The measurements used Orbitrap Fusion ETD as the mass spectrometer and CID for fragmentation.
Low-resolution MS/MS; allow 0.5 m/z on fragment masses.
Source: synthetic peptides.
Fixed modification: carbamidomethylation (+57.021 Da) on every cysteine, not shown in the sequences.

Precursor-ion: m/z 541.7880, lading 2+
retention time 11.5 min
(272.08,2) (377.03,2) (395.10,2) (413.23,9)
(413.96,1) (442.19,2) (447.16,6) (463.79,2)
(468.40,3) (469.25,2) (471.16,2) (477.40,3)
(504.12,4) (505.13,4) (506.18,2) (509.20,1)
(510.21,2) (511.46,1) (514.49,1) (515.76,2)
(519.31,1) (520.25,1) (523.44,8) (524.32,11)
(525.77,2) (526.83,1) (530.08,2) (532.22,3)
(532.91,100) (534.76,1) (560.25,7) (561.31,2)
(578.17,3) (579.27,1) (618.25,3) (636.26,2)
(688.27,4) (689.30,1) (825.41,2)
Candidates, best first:
#1 EQHKLGTNR, almost certain
Molecular formula: C44H75N17O15
Calculated mass: 1081.5629 Da
Share of listed intensity explained: 68%
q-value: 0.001
Precursor neutral mass: 1081.561 Da
Residues the ladder does not order: G6-R9
Fragment ions: 413.23 y(7)²⁺, 447.16 y(4), 477.40 y(8)²⁺, 505.13 b(4)-H2O, 532.91 prec-H2O²⁺, 560.25 y(5), 561.31 y(5) iso1, 618.25 b(5)-H2O, 688.27 y(6), 689.30 y(6) iso1, 825.41 y(7)